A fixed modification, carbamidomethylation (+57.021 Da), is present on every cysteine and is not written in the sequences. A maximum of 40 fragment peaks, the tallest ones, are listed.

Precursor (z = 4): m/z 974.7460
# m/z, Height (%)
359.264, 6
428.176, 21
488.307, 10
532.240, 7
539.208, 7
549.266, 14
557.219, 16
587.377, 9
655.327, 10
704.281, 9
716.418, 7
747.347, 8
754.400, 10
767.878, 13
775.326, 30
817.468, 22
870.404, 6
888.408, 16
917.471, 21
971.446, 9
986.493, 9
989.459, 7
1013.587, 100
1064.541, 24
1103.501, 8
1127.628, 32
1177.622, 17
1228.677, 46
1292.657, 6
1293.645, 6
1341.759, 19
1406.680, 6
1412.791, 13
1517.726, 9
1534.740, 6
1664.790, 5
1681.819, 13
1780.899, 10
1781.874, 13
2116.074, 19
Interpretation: KYEQPTGLFIDNQFVPASGDEFAITNPVTEVEVLK, probability 99%
Modified residues: none
Chemical formula: C178H271N41O57
Mass error: -0.5 ppm
Intensity explained: 79%
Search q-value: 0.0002
Protein match: aldehyde dehydrogenase (NAD(+)) (BJF96_g2294, A0A2J8DP01)
Residues: 14-48
Protein's organism: Verticillium dahliae
Order not shown by the fragments: K1-Q4, P5-L8, P16-F22, P27-V28, V33-K35
Fragment annotation:
y3	359.264
int. PASGD	428.176
y4	488.307
b4-NH3	532.240
b4	549.266
int. PASGDE	557.219
y5	587.377
int. PVTEVE	655.327
y6	716.418
b13 2+	767.878
y7	817.468
b8	917.471
y9	1013.587
b9	1064.541
y10	1127.628
b10	1177.622
y11	1228.677
b11	1292.657
y24-H2O 2+	1293.645
y12	1341.759
b12	1406.680
y13	1412.791
b13-NH3	1517.726
b13	1534.740
b14-NH3	1664.790
b14	1681.819
b15	1780.899
y20	2116.074

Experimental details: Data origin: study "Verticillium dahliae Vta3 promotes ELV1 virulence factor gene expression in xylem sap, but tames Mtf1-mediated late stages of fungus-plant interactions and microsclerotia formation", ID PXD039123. Species sampled: Verticillium dahliae JR2. Sample conditions: strain: JR2; material: mycelium; medium: potato dextrose medium; time: 5 days growth; extract: GFP-Trap pull-down eluate. Proteins were cut into peptides with trypsin. Spectra from Q Exactive HF. Charge deconvolution was applied to those fragments whose charge was readable.